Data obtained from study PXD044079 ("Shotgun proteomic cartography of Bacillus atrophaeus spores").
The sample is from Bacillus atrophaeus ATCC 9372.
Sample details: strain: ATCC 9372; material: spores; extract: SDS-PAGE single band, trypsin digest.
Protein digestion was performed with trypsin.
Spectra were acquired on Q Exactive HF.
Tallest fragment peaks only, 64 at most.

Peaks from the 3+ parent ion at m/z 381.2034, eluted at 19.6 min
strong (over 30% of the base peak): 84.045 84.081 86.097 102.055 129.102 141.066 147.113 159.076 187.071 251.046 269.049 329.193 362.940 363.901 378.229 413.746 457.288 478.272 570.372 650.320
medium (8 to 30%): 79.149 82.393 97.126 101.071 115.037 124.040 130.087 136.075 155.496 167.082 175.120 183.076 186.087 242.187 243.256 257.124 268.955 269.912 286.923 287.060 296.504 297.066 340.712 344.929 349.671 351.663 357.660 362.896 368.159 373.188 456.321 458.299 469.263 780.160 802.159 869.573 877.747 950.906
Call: GEEAGQLKPGR
P(correct): 99%
Modified residues: none
Theoretical neutral mass: 1140.5887 Da
Backbone bonds with an ion: 7 of 10
Organism: Bacillus atrophaeus
Stretches of unproven order: G1-E2, G5-Q6, P9-G10
Matched peaks: 84.045 (E-H2O immonium), 84.081 (K-NH3 immonium), 86.097 (L/I immonium), 101.071 (Q immonium), 102.055 (E immonium), 159.076 (a2), 175.120 (y1), 187.071 (b2), 257.124 (internal AGQ), 329.193 (y3), 378.229 (y7 2+), 413.746 (y8 2+), 457.288 (y4), 469.263 (y9-H2O 2+), 478.272 (y9 2+), 570.372 (y5)